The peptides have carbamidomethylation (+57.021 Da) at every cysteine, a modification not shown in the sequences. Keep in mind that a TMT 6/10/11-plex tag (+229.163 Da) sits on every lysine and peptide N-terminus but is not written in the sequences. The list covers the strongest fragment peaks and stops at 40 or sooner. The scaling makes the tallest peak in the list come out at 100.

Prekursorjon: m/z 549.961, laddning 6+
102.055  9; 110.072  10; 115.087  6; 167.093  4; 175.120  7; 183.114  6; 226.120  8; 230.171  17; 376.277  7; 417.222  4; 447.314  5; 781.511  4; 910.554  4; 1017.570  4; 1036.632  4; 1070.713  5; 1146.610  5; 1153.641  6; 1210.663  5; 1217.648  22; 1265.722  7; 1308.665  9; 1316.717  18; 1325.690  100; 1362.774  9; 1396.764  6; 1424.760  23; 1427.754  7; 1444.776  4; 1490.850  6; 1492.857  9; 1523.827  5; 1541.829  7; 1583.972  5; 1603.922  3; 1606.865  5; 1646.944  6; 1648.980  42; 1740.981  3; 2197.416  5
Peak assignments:
175.120 → y(1)
417.222 → y(4)
1017.570 → y(7)
1146.610 → y(8)
1217.648 → y(9)
1316.717 → y(10)
1444.776 → y(11)
1541.829 → y(12)
781.511 → b(3)
910.554 → b(4)
1153.641 → b(6)
1210.663 → b(7)
1325.690 → b(8)
1424.760 → b(9)
1523.827 → b(10)
1427.754 → y(11)-NH3
1308.665 → b(8)-NH3
1606.865 → b(11)-H2O
1396.764 → a(9)
226.120 → internal-PQ
102.055 → Imm-E
110.072 → Imm-H
230.171 → intact tag
Sequence: KGHEENGDVVTEPQVAEKNEANGR 99%
Formula: C130[13C]12H231N38[15N]3O48
Monoisotopic mass: 3293.7209 Da
Matched intensity: 69%
Bonds covered: 15 of 23
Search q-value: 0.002
Source protein: ATP-binding cassette sub-family F member 2 (ABCF2, Q9UG63)
Measured neutral mass: 3293.722 Da

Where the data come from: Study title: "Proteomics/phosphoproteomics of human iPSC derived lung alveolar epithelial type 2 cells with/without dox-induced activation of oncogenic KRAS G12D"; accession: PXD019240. The sample comes from Homo sapiens. Sample conditions: strain: iPSC line with NKX2-1 GFP and SFTPC tdTomato reporters; material: iPSC-derived alveolar epithelial type 2 cells; genotype: doxycycline-inducible KRAS G12D in AAVS1; extract: whole proteome; tmt mix: doxycycline vs vehicle. Proteolysis was carried out with trypsin. MS instrument: Q Exactive HF-X. Charge deconvolution was applied to those fragments whose charge was readable.